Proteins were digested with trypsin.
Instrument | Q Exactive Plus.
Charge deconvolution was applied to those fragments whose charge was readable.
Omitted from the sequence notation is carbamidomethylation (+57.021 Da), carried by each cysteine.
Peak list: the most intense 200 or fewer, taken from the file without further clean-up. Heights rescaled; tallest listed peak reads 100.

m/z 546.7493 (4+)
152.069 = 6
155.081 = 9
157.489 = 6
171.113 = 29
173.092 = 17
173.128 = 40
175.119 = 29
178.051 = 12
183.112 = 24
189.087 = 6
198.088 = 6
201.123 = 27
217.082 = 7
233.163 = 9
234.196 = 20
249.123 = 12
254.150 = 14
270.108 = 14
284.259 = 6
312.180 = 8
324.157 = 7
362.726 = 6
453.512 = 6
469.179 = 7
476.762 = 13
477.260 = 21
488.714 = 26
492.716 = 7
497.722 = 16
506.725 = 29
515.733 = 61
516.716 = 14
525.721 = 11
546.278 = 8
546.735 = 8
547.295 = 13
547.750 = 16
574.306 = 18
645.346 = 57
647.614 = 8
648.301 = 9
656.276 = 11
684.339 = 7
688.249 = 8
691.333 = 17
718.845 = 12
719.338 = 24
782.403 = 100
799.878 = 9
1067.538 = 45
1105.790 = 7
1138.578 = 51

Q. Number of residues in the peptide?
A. The peptide has 20 residues.

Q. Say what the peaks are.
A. 175.119 = y1+, 312.180 = y2+, 574.306 = y4+, 645.346 = y5+, 782.403 = y6+, 476.762 = y8++, 1067.538 = y9+, 1138.578 = y10+, 691.333 = y12++, 171.113 = b2+, 656.276 = b7-H2O+, 155.081 = GP internal, 189.087 = SE-CO internal, 217.082 = SE internal, 254.150 = VGP internal, 270.108 = GPD internal

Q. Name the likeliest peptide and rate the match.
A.
1. AVGPDM[Oxidation]SENEADGIHAYVHR | confident

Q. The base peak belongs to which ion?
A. m/z 782.403, ion y6+, the last 6 residues (HAYVHR), charge 1+.